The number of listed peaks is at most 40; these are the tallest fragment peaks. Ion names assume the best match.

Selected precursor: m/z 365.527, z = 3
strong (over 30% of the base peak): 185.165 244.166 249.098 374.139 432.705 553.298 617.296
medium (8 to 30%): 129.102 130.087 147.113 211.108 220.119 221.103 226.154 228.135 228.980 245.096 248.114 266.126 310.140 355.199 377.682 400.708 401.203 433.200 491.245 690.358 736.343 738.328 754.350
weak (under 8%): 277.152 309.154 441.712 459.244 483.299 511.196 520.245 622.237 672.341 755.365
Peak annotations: 129.10 [y1-H2O] | 130.09 [y1-NH3] | 147.11 [y1] | 185.17 [a2] | 226.15 [y2-H2O] | 228.14 [int VQ] | 244.17 [y2] | 245.10 [int PM(ox)] | 266.13 [int QH] | 277.15 [y5-CH4SO^2+] | 309.15 [y5^2+] | 355.20 [y3-H2O] | 374.14 [int PM(ox)E] | 377.68 [y6^2+] | 432.71 [y7-H2O^2+] | 433.20 [y7-NH3^2+] | 441.71 [y7^2+] | 459.24 [y8-CH4SO^2+] | 491.25 [y8^2+] | 511.20 [int HPM(ox)E] | 520.25 [y4] | 553.30 [y5-CH4SO] | 617.30 [y5] | 690.36 [y6-CH4SO] | 736.34 [y6-H2O] | 754.35 [y6]
Top hit: IVQHPM(ox)EPK
Match probability: 99%
Modifications: oxidation on M6
Explained intensity: 76%
Backbone bonds with an ion: 7 of 8
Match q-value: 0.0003
Observed mass: 1093.559 Da

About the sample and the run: Sample details: organism: Metallosphaera javensis; material: whole cells; treatment: none (host monoculture). Enzymatic digestion was performed using trypsin. Mass spectrometer Orbitrap Exploris 480, fragmentation HCD.